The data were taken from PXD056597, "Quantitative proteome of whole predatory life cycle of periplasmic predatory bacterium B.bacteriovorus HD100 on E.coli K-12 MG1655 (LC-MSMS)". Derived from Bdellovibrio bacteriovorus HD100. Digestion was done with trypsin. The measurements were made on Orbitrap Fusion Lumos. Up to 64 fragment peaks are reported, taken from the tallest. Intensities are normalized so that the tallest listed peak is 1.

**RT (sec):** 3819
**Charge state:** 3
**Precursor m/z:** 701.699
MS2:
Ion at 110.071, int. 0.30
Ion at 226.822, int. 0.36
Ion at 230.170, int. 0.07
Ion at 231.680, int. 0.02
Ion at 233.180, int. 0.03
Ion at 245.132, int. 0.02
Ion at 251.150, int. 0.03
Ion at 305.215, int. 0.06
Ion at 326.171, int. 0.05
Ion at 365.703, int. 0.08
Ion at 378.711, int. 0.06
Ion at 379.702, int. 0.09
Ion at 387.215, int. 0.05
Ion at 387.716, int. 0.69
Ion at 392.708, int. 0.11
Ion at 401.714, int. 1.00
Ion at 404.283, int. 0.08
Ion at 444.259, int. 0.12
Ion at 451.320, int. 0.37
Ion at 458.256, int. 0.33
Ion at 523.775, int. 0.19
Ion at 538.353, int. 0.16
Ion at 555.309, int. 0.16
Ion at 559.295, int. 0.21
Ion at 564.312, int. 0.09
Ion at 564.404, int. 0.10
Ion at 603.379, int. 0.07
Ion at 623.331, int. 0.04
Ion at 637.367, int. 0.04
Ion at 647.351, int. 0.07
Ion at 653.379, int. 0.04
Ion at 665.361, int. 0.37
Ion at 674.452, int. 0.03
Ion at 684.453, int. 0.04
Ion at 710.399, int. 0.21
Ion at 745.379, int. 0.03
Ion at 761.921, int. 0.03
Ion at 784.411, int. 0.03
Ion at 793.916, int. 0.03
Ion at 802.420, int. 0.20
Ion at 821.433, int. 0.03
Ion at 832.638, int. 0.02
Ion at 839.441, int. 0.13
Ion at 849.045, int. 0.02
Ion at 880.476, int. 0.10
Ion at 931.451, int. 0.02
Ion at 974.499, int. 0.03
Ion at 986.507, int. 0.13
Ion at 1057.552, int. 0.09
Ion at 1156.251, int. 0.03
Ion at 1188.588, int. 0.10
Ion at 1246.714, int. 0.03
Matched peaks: y1 = 451.320 | y2 = 538.353 | y3 = 653.379 | y4 = 710.399 | y5 = 839.441 | y6 = 986.507 | y7 = 1057.552 | y8 = 1188.588 | b1 = 404.283 | b2 = 564.312 | b3 = 665.361 | b4 = 802.420 | b4²⁺ = 401.714 | b5²⁺ = 458.256 | b6²⁺ = 523.775 | b7²⁺ = 559.295 | y5-H2O = 821.433 | b3-H2O = 647.351 | b4-H2O = 784.411 | b4-H2O²⁺ = 392.708 | a3 = 637.367 | internal-IM = 245.132 | internal-HI = 251.150 | imm(H) = 110.071 | intact tag = 305.215
Possible sequences:
- (tmtpro)-VC(cam)THIMAFEGDSK(tmtpro) (confident)
PTMs: a TMTpro tag on the N-terminus, carbamidomethylation on C2 and a TMTpro tag on K13 | Molecular formula: C79[13C]14H149N19[15N]4O27S2 | Explained intensity: 65% | Backbone bonds with an ion: 12 of 12 | Order not fixed by the main ion series: none